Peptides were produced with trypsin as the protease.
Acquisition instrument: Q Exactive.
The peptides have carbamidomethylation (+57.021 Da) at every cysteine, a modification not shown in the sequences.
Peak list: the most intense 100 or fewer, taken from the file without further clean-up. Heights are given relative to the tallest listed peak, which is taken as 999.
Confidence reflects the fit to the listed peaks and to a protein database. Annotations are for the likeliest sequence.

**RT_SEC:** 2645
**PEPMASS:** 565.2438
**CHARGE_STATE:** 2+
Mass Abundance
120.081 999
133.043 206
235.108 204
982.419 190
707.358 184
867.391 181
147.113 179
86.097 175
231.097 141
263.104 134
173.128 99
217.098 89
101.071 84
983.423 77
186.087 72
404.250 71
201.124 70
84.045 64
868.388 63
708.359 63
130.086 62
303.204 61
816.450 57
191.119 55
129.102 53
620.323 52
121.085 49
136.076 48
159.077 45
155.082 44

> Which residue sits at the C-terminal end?
It is lysine (K).

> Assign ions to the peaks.
147.11  y1 +K
303.20  y3 +GV
404.25  y4 +T
620.32  y6 +SE
707.36  y7 +S
867.39  y8 +C
982.42  y9 +D
263.10  b2 +FD
129.10  y1-H2O
130.09  y1-NH3
235.11  a2
159.08  internal TG
231.10  internal ET
84.05  imm E-H2O
120.08  imm F
133.04  imm C(cam)
121.09  imm F 13C
708.36  y7 13C
868.39  y8 13C
983.42  y9 13C

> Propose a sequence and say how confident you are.
FDCSSETGVK
Est. probability: 0.99